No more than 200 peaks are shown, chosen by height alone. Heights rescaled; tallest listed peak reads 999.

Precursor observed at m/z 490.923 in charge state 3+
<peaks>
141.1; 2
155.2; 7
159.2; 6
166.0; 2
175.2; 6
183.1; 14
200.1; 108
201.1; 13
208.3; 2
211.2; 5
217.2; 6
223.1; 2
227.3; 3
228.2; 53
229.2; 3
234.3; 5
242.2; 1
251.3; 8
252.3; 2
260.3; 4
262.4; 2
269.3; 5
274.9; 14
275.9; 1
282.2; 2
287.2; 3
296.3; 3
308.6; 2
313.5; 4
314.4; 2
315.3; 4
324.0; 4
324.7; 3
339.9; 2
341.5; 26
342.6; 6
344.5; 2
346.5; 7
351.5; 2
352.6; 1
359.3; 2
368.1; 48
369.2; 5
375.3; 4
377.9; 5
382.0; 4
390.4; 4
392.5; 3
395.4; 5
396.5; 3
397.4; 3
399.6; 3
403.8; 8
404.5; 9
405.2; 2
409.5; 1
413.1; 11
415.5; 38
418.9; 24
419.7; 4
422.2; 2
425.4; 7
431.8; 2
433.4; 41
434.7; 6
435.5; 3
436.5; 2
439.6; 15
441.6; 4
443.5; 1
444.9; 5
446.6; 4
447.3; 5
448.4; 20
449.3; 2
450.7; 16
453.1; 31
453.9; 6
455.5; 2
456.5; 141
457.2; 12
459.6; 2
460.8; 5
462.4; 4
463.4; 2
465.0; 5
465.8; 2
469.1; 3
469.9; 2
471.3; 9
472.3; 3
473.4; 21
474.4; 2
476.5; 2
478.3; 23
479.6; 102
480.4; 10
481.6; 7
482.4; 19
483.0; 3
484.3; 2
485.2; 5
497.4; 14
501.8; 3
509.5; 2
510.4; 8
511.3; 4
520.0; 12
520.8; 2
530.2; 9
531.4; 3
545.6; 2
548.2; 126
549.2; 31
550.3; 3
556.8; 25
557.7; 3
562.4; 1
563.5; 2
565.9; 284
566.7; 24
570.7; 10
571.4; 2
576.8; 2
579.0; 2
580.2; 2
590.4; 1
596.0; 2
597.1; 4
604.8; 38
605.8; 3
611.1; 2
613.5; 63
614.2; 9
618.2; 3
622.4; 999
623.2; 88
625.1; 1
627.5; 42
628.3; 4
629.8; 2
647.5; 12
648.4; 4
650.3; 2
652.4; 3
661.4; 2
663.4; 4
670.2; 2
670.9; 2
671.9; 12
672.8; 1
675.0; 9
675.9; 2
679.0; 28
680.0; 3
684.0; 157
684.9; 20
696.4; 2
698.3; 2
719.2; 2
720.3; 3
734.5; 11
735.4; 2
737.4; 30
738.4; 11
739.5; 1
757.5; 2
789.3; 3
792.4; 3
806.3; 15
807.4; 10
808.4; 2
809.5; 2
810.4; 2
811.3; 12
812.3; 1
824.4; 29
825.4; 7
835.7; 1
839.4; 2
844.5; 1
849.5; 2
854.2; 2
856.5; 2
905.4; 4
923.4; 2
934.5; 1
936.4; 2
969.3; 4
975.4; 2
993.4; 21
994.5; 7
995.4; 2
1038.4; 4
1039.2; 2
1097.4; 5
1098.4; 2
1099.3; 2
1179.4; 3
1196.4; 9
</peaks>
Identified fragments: 433.4 is y4, 548.2 is y5, 368.1 is y7++, 565.9 is y11++, 415.5 is y12+++, 679.0 is y13++, 228.2 is b2, 478.3 is b4, 737.4 is b7, 824.4 is b8, 556.8 is y11-H2O++, 613.5 is y12-H2O++, 200.1 is a2, 622.4 is y12++ or b6, 549.2 is y5 isotope, 738.4 is b7 isotope, 825.4 is b8 isotope
First choice: NIIHGSDSVDSAKK
Assignment confidence: 0.99
Modified residues: none
Formula: C61H103N19O23
Calculated monoisotopic mass: 1469.7474 Da
Backbone bonds with an ion: 8 of 13
From protein: Nucleoside diphosphate kinase (BEMITA_LOCUS9747, A0A9P0AE04)
Residues: 116-129
Species: Bemisia tabaci
Neutral mass: 1469.747 Da

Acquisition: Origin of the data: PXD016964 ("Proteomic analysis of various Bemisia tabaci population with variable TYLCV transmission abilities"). The sample originates from Bemisia tabaci. Sample conditions: material: whole adult insects; medium: cotton seedlings. Enzyme: trypsin. The measurements were made on LTQ Orbitrap Velos. Fragment masses are of low resolution, good to about 0.5 m/z.